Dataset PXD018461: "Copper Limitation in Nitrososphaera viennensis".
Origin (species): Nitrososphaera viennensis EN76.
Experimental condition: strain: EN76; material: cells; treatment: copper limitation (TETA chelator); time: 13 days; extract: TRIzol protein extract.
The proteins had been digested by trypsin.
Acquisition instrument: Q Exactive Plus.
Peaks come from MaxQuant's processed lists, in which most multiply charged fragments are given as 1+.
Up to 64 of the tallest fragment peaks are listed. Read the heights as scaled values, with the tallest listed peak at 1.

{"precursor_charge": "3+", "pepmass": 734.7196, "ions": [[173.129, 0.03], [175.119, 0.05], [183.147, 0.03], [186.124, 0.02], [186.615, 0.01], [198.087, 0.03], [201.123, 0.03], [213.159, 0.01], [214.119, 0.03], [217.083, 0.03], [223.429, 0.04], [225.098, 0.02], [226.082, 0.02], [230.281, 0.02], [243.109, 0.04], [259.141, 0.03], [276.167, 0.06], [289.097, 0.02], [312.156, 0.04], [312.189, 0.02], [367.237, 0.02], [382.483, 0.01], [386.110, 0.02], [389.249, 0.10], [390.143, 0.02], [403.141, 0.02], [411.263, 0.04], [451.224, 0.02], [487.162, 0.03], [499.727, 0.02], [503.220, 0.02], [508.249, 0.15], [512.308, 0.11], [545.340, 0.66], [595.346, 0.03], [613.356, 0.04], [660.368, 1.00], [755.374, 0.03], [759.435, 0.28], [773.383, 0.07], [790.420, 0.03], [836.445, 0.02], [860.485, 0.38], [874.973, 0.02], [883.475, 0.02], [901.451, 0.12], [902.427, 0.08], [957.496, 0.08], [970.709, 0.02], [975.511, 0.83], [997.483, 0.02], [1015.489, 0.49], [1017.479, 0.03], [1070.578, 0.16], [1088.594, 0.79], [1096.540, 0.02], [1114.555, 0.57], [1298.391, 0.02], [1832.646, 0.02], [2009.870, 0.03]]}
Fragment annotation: 175.119 [y1 +R], 276.167 [y2 +T], 389.249 [y3 +I], 545.340 [y5 +GV], 660.368 [y6 +D], 759.435 [y7 +V], 860.485 [y8 +T], 975.511 [y9 +D], 1088.594 [y10 +L], 312.189 [b3 +IPT], 411.263 [b4 +V], 512.308 [b5 +T], 613.356 [b6 +T], 773.383 [b7 +C[Carbamidomethyl]], 901.451 [b8 +Q], 1015.489 [b9 +N], 1114.555 [b10 +V], 259.141 [y2-NH3], 186.124 [y3-H2O²⁺], 186.615 [y3-NH3²⁺], 957.496 [y9-H2O], 1070.578 [y10-H2O], 595.346 [b6-H2O], 755.374 [b7-H2O], 997.483 [b9-H2O], 1096.540 [b10-H2O], 183.147 [a2], 173.129 [int(TV-CO)], 201.123 [int(TV)], 213.159 [int(VL)], 214.119 [int(NV)], 217.083 [int(DT)], 243.109 [int(QN)], 289.097 [int(C[Carbamidomethyl]Q)], 390.143 [int(TC[Carbamidomethyl]Q)], 403.141 [int(C[Carbamidomethyl]QN)]
Peptide matches: {"IPTVTTC[Carbamidomethyl]QNVLDTVDGVITR": "98%"}
Theoretical neutral mass: 2201.1362 Da | Precursor mass error: +0.4 ppm | Matched intensity: 90% | Bonds covered: 16 of 19 | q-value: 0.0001 | Source protein: Putative [LysW]-lysine/[LysW]-ornithine hydrolase (lysK, A0A060HLK9) | Protein positions: 240-259 | Precursor neutral mass: 2201.137 Da